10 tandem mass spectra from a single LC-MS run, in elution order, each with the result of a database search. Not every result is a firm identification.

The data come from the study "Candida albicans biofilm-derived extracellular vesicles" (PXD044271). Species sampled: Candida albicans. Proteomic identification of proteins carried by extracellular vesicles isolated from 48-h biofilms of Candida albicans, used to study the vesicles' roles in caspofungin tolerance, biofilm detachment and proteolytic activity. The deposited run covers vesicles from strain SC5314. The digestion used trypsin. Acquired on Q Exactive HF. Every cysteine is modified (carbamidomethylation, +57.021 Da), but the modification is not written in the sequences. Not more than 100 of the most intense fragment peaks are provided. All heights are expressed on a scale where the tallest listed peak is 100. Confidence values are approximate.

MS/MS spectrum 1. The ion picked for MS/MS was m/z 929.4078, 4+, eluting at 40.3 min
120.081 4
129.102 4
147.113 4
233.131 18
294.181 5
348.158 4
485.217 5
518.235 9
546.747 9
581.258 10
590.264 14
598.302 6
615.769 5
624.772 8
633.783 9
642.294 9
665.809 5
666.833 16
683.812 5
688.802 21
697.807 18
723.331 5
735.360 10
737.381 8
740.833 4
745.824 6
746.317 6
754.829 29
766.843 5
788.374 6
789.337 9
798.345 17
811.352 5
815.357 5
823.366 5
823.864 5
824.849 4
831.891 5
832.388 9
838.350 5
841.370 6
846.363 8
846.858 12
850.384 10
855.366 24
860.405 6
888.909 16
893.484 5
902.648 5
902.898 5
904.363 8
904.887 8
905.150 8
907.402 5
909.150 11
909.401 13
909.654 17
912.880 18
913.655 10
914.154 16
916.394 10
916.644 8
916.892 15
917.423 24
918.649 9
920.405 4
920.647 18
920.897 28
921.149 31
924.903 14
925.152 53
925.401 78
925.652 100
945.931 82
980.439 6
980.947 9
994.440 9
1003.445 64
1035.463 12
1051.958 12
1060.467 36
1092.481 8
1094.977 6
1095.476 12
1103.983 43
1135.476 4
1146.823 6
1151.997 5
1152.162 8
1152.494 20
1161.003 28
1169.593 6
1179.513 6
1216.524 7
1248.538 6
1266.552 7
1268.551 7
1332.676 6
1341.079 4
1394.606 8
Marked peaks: 147.113 [y1] | 294.181 [y2] | 737.381 [y7] | 893.484 [y8] | 1169.593 [y10] | 666.833 [y11^2] | 788.374 [y13^2] | 831.891 [y14^2] | 860.405 [y15^2] | 888.909 [y16^2] | 917.423 [y17^2] | 945.931 [y18^2] | 1003.445 [y19^2] | 1060.467 [y20^2] | 1103.983 [y21^2] | 1161.003 [y22^2] | 1268.551 [y24^2] | 1152.162 [y33^3] | 348.158 [b3] | 485.217 [b4] | 598.302 [b5] | 735.360 [b6] | 850.384 [b7] | 907.402 [b8] | 1035.463 [b9] | 518.235 [b9^2] | 1092.481 [b10] | 546.747 [b10^2] | 1179.513 [b11] | 590.264 [b11^2] | 1266.552 [b12] | 633.783 [b12^2] | 1394.606 [b13] | 697.807 [b13^2] | 754.829 [b14^2] | 798.345 [b15^2] | 855.366 [b16^2] | 912.880 [b17^2] | 129.102 [y1-18] | 994.440 [y19-18^2] | 1051.958 [y20-17^2] | 1094.977 [y21-18^2] | 1095.476 [y21-17^2] | 1151.997 [y22-18^2] | 1152.494 [y22-17^2] | 1216.524 [y23-17^2] | 581.258 [b11-18^2] | 1248.538 [b12-18] | 624.772 [b12-18^2] | 688.802 [b13-18^2] | 745.824 [b14-18^2] | 746.317 [b14-17^2] | 789.337 [b15-18^2] | 846.363 [b16-18^2] | 846.858 [b16-17^2] | 904.363 [b17-17^2] | 233.131 [a2] | 924.903 [parent-18^4] | 925.152 [parent-17^4] | 120.081 [Imm-F] | 832.388 [y14^2+i] | 925.401 [parent-17^4+i] | 925.652 [parent-17^4+2i]
Hits:
  M(ox)ISHLHDGQGSSQNSNN(deam)GGGGSQDYFERPTSGTFK: firm, 98%
From protein: Probable circularly permuted 1,3-beta-glucanase TOS1 (TOS1, A0A1D8PJA8); Position in protein: 388-422

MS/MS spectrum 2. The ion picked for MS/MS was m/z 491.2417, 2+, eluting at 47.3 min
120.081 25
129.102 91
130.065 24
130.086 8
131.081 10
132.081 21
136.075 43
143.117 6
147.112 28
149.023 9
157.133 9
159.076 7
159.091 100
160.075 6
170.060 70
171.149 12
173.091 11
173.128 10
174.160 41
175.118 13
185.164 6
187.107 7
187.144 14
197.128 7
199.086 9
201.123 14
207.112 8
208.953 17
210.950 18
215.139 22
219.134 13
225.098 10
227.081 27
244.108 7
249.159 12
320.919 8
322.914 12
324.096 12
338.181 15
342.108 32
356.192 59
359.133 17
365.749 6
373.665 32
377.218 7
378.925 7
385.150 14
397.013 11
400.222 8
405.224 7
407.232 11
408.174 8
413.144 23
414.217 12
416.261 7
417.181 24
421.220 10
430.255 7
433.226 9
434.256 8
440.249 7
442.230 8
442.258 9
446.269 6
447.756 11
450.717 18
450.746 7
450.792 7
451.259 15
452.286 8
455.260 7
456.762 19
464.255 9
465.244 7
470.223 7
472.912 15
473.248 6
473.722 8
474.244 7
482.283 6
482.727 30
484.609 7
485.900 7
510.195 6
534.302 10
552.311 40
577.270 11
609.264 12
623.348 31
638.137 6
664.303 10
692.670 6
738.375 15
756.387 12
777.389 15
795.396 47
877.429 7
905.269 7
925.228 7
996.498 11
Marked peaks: 219.134 [y2] | 356.192 [y3] | 455.260 [y4] | 552.311 [y5] | 623.348 [y6] | 738.375 [y7] | 795.396 [y8] | 244.108 [b2] | 359.133 [b3] | 201.123 [y2-18] | 338.181 [y3-18] | 534.302 [y5-18] | 777.389 [y8-18] | 482.727 [parent-17^2] | 405.224 [internal-APVH] | 421.220 [internal-PVHS] | 159.091 [Imm-W]
Hits:
  WGDAPVHSI: firm, 99%
Cleavage: one end was not made by the enzyme

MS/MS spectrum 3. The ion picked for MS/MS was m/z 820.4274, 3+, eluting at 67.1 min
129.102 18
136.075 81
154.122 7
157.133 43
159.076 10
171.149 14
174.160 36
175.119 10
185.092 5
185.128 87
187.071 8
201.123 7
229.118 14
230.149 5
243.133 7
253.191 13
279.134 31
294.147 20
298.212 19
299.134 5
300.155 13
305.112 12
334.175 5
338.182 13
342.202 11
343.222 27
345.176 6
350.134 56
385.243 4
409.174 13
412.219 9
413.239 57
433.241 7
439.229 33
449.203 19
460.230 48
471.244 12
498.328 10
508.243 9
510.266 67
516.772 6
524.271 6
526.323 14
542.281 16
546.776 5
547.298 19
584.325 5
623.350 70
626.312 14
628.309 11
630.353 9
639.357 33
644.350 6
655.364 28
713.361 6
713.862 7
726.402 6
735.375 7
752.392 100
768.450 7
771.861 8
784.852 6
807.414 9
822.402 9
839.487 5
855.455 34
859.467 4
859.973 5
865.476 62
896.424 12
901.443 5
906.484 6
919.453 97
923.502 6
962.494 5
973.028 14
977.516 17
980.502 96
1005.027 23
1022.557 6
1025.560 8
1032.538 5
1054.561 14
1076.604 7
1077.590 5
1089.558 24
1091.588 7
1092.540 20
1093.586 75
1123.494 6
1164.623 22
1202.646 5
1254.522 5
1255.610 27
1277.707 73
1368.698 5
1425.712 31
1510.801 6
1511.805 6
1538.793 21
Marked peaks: 294.147 [y2] | 409.174 [y3] | 508.243 [y4] | 735.375 [y6] | 822.402 [y7] | 919.453 [y8] | 460.230 [y8^2] | 1032.538 [y9] | 516.772 [y9^2] | 1089.558 [y10] | 1202.646 [y11] | 859.467 [y15^2] | 923.502 [y16^2] | 1005.027 [y17^2] | 1054.561 [y18^2] | 187.071 [b2] | 350.134 [b3] | 449.203 [b4] | 896.424 [b7] | 1092.540 [b9] | 546.776 [b9^2] | 1255.610 [b10] | 628.309 [b10^2] | 1368.698 [b11] | 1425.712 [b12] | 713.361 [b12^2] | 1538.793 [b13] | 129.102 [y1-18] | 230.149 [y2-64] | 345.176 [y3-64] | 855.455 [y8-64] | 901.443 [y8-18] | 1025.560 [y10-64] | 973.028 [y17-64^2] | 1022.557 [y18-64^2] | 159.076 [a2] | 1510.801 [a13] | 299.134 [internal-PSN] | 334.175 [internal-AYV] | 412.219 [internal-LPSN] | 433.241 [internal-VYIG] | 547.298 [internal-VYQR] | 626.312 [internal-PSNLVD] | 136.075 [Imm-Y] | 713.862 [b12^2+i] | 859.973 [y15^2+i] | 1511.805 [a13+i]
Hits:
  DAYVYQRPVYIGLPSNLVDM(ox)K picked at isotope +2: good, 90%
From protein: Pyruvate decarboxylase (PDC11, P83779); Position in protein: 157-177

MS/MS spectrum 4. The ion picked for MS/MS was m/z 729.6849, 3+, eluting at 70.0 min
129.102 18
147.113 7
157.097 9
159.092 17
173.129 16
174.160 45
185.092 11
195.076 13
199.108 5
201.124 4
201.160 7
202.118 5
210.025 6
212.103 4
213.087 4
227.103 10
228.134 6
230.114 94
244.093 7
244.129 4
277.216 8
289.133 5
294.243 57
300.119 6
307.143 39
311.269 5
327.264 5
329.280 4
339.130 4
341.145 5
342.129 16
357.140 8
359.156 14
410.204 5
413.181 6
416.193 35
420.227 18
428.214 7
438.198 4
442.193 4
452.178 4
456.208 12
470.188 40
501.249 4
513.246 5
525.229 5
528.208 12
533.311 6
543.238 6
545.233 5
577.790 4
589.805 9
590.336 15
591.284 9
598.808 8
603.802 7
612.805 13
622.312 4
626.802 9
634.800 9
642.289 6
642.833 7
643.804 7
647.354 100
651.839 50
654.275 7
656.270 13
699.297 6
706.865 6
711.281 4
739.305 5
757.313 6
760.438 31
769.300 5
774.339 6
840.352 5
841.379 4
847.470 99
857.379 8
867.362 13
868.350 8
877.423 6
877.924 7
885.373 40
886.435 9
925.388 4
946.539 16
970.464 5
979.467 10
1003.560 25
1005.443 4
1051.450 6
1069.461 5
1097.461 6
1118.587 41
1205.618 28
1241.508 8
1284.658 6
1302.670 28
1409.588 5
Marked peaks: 147.113 [y1] | 307.143 [y2] | 420.227 [y3] | 533.311 [y4] | 590.336 [y5] | 647.354 [y6] | 760.438 [y7] | 847.470 [y8] | 946.539 [y9] | 1003.560 [y10] | 1118.587 [y11] | 1205.618 [y12] | 1302.670 [y13] | 651.839 [y13^2] | 886.435 [y17^2] | 979.467 [y18^2] | 230.114 [b2] | 416.193 [b3] | 513.246 [b4] | 642.289 [b5] | 757.313 [b6] | 885.373 [b7] | 1069.461 [b9] | 1241.508 [b11] | 129.102 [y1-18] | 289.133 [y2-18] | 1284.658 [y13-18] | 642.833 [y13-18^2] | 706.865 [y14-18^2] | 877.423 [y17-18^2] | 877.924 [y17-17^2] | 970.464 [y18-18^2] | 212.103 [b2-18] | 213.087 [b2-17] | 739.305 [b6-18] | 867.362 [b7-18] | 868.350 [b7-17] | 1051.450 [b9-18] | 1409.588 [b13-18] | 202.118 [a2] | 857.379 [a7] | 157.097 [internal-GV] | 173.129 [internal-SI-28] | 185.092 [internal-PS] | 199.108 [internal-PE-28] | 201.124 [internal-SI] | 227.103 [internal-PE] | 228.134 [internal-IGG] | 244.093 [internal-DQ] | 244.129 [internal-GVS] | 300.119 [internal-PSN(deam)] | 341.145 [internal-DQP] | 342.129 [internal-PED] | 357.140 [internal-PSN(deam)G] | 359.156 [internal-SN(deam)GV] | 413.181 [internal-WPE] | 456.208 [internal-PSN(deam)GV] | 470.188 [internal-PEDQ] | 528.208 [internal-WPED] | 543.238 [internal-PSN(deam)GVS] | 654.275 [internal-PEDQPS] | 159.092 [Imm-W]
Hits:
  TQWPEDQPSN(deam)GVSIGGLLCK: firm, 99%
From protein: Secreted beta-glucosidase SUN41 (SUN41, Q59NP5); Position in protein: 219-238

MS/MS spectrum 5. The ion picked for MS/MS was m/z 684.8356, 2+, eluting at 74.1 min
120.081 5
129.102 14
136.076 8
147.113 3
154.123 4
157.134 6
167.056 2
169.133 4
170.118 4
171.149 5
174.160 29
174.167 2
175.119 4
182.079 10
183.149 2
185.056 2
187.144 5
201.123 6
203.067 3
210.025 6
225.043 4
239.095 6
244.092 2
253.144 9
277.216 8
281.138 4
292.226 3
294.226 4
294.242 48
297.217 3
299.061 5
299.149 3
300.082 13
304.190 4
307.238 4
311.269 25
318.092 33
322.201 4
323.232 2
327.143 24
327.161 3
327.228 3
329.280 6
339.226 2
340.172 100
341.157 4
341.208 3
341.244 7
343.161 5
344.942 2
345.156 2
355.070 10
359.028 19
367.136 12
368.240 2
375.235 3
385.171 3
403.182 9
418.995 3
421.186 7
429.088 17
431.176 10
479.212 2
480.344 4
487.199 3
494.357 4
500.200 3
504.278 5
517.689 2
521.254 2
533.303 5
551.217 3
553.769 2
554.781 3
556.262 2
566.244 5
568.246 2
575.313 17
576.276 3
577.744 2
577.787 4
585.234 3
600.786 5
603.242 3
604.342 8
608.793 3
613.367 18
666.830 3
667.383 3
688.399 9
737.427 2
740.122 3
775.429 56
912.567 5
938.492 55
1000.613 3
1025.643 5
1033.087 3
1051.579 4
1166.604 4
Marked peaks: 175.119 [y1] | 375.235 [y3] | 504.278 [y4] | 575.313 [y5] | 688.399 [y6] | 775.429 [y7] | 938.492 [y8] | 1051.579 [y9] | 1166.604 [y10] | 203.067 [b2] | 318.092 [b3] | 431.176 [b4] | 185.056 [b2-18] | 300.082 [b3-18] | 403.182 [a4] | 479.212 [internal-SDLY] | 136.076 [Imm-Y]
Hits:
  N(deam)SDLYSLAESIR: firm, 98%
From protein: Glycolipid 2-alpha-mannosyltransferase 1 (MNT1, Q00310); Position in protein: 119-130

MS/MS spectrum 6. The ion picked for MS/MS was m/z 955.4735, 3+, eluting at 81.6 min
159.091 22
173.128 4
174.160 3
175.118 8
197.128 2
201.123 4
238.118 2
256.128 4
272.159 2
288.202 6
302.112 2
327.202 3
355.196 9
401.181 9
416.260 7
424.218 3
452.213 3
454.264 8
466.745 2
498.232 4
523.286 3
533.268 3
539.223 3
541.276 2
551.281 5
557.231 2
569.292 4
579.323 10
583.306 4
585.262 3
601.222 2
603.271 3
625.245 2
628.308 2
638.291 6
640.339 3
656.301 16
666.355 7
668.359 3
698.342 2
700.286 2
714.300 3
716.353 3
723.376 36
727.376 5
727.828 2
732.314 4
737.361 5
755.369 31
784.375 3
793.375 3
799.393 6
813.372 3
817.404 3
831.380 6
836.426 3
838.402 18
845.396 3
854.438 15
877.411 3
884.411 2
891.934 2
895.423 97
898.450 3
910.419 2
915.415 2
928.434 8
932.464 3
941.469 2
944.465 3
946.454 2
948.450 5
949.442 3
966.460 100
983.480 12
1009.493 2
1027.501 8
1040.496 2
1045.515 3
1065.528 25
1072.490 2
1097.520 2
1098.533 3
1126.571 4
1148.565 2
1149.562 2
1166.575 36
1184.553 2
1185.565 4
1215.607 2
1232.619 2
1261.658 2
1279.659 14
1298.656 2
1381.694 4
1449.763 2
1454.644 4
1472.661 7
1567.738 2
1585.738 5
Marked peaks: -
Hits: not identified

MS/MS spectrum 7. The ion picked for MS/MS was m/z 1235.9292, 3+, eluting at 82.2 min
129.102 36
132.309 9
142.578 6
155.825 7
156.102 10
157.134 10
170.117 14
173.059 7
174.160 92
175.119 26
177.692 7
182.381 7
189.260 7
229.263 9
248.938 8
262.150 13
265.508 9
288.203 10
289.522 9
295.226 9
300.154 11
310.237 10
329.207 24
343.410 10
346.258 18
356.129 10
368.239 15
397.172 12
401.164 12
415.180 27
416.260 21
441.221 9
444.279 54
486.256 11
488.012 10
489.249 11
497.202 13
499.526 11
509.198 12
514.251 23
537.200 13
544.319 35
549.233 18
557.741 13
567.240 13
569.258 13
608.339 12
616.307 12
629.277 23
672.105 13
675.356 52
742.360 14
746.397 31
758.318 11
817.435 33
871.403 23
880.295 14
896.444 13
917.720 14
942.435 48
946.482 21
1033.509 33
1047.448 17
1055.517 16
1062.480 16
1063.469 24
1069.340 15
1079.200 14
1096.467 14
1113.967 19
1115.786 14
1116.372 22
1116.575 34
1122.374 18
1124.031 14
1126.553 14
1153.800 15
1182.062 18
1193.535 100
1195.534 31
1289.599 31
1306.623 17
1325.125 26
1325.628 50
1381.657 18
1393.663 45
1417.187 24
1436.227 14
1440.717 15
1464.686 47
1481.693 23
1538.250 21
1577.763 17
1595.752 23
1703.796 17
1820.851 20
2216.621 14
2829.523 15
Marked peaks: 175.119 [y1] | 288.203 [y2] | 416.260 [y3] | 544.319 [y4] | 675.356 [y5] | 746.397 [y6] | 817.435 [y7] | 946.482 [y8] | 1033.509 [y9] | 1193.535 [y10] | 1306.623 [y11] | 1393.663 [y12] | 1464.686 [y13] | 1577.763 [y14] | 1820.851 [y17] | 1289.599 [y24^2] | 1325.125 [y25^2] | 1381.657 [y26^2] | 1417.187 [y27^2] | 1481.693 [y28^2] | 1538.250 [y29^2] | 1595.752 [y30^2] | 300.154 [b3] | 415.180 [b4] | 514.251 [b5] | 629.277 [b6] | 742.360 [b7] | 871.403 [b8] | 942.435 [b9] | 1055.517 [b10] | 1126.553 [b11] | 397.172 [b4-18] | 157.134 [a2] | 486.256 [a5] | 401.164 [internal-ADDV] | 441.221 [internal-HGFV] | 1325.628 [y25^2+i]
Hits:
  LADDVDLEAIASETHGFVGADIASLCSEAAMQQIR picked at isotope +2: firm, 99%
From protein: AAA family ATPase (CDC48, Q59WG3); Position in protein: 401-435

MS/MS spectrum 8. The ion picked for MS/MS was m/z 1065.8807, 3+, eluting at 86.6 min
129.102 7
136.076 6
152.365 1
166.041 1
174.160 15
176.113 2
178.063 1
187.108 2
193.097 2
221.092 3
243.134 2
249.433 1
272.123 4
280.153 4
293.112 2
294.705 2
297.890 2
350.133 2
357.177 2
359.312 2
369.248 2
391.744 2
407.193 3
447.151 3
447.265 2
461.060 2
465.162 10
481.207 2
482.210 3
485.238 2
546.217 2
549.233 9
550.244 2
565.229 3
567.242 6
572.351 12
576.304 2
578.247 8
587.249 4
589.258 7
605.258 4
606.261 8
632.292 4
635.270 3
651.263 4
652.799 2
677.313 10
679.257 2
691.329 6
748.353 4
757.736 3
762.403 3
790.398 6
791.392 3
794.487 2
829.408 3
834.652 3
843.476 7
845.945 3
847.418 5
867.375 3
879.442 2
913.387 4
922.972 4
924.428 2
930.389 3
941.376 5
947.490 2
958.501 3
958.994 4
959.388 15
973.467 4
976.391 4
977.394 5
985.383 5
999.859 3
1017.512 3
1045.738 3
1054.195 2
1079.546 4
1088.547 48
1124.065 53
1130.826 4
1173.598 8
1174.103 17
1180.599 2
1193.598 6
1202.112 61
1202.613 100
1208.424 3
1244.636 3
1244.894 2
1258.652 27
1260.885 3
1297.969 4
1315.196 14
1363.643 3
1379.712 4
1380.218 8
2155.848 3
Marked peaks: 572.351 [y6] | 843.476 [y8] | 958.501 [y9] | 922.972 [y17^2] | 1088.547 [y20^2] | 1124.065 [y21^2] | 1173.598 [y22^2] | 1202.112 [y23^2] | 1258.652 [y24^2] | 1315.196 [y25^2] | 1379.712 [y26^2] | 272.123 [b3] | 677.313 [b6] | 790.398 [b7] | 847.418 [b8] | 1079.546 [y20-18^2] | 1193.598 [y23-17^2] | 546.217 [b5-18] | 829.408 [b8-18] | 187.108 [a2] | 762.403 [a7] | 193.097 [internal-GY-28] | 221.092 [internal-GY] | 243.134 [internal-EL] | 293.112 [internal-YE] | 350.133 [internal-GYE] | 465.162 [internal-DGYE] | 136.076 [Imm-Y] | 1174.103 [y22^2+i] | 1202.613 [y23^2+i] | 1380.218 [y26^2+i]
Hits:
  VDGYELLGVAPYAGTLGSVWWDRDLGIGGR picked at isotope +3: good, 90%
From protein: Metalloaminopeptidase (LAP41, A0A1D8PJE0); Position in protein: 148-177

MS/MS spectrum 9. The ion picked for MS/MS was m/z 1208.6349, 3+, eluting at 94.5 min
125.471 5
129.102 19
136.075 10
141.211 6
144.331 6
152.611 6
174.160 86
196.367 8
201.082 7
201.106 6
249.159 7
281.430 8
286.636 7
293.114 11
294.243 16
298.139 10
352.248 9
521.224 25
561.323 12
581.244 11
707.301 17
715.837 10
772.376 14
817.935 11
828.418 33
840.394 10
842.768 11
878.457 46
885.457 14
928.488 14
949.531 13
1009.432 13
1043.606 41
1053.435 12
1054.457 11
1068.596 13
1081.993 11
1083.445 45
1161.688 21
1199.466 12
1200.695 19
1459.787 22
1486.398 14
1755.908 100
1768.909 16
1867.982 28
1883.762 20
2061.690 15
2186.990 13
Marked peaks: 561.323 [y5] | 1043.606 [y11] | 1755.908 [y19] | 878.457 [y19^2] | 521.224 [b4] | 707.301 [b5] | 828.418 [b14^2] | 1768.909 [b15] | 1867.982 [b16] | 129.102 [y1-18] | 298.139 [internal-PAE] | 136.075 [Imm-Y]
Hits:
  DIYEWPADVKDPIIIVPAEDGSGVGAAVIAALTEK picked at isotope +1: tentative, 60%

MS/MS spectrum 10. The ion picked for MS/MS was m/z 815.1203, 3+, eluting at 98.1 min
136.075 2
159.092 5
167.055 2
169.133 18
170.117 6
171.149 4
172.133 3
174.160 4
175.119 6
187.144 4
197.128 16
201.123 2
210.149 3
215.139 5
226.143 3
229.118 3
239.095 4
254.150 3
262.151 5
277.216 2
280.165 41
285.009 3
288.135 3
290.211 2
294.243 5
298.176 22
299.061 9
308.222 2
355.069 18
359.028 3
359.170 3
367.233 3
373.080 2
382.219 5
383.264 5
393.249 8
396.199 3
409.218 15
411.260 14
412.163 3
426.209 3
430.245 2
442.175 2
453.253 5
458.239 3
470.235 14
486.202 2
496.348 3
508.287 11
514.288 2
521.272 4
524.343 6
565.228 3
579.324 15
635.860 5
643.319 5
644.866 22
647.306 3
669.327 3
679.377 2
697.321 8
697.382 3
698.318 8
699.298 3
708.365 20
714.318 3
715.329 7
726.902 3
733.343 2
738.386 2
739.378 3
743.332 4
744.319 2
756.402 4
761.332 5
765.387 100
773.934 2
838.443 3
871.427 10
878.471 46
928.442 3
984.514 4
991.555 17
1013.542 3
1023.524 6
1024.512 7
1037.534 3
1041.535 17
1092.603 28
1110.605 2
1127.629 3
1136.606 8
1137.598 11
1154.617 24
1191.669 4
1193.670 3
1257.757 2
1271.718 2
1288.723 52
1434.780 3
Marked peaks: 175.119 [y1] | 262.151 [y2] | 409.218 [y3] | 508.287 [y4] | 579.324 [y5] | 708.365 [y6] | 765.387 [y7] | 878.471 [y8] | 991.555 [y9] | 1092.603 [y10] | 1191.669 [y11] | 1288.723 [y12] | 644.866 [y12^2] | 288.135 [b2] | 359.170 [b3] | 458.239 [b4] | 643.319 [b6] | 756.402 [b7] | 871.427 [b8] | 984.514 [b9] | 1041.535 [b10] | 1154.617 [b11] | 635.860 [y12-18^2] | 738.386 [b7-18] | 739.378 [b7-17] | 1023.524 [b10-18] | 1024.512 [b10-17] | 1136.606 [b11-18] | 1137.598 [b11-17] | 430.245 [a4] | 1013.542 [a10] | 169.133 [internal-PV-28] | 187.144 [internal-TL-28] | 197.128 [internal-PV] | 201.123 [internal-VT] | 215.139 [internal-TL] | 229.118 [internal-LD] | 280.165 [internal-PVT-18] | 298.176 [internal-PVT] | 367.233 [internal-GIPV] | 411.260 [internal-IPVT] | 524.343 [internal-PVTLI] | 159.092 [Imm-W]
Hits:
  WTAVNALDLGIPVTLIGEAVFSR picked at isotope +1: firm, 99%